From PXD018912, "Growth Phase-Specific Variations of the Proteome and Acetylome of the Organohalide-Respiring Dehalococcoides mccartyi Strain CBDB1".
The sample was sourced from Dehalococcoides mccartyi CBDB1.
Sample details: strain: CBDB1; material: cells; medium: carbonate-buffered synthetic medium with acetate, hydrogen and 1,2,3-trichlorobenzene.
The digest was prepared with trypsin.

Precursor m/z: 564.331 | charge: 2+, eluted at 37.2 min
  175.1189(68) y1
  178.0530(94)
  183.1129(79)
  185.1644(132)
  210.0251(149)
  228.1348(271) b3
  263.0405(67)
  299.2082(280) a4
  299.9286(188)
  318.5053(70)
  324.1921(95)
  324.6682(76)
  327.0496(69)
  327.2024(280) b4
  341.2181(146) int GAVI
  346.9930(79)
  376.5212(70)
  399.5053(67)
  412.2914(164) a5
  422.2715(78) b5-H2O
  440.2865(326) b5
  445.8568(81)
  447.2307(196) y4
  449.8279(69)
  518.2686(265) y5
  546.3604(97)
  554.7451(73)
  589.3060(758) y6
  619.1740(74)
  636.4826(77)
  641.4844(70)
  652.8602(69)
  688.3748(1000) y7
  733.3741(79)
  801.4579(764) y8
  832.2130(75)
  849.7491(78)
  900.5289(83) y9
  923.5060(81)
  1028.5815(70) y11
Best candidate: VGAVIVAAGQSR
Probability: 0.99
Calculated mass: 1126.6459 Da | Intensity explained: 69% | Bonds covered: 8 of 11 | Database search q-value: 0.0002 | Protein: 2-C-methyl-D-erythritol 4-phosphate cytidylyltransferase (ispD, Q3ZWE1) | Position in protein: 7-18 | Species: Dehalococcoides mccartyi | Observed mass: 1126.647 Da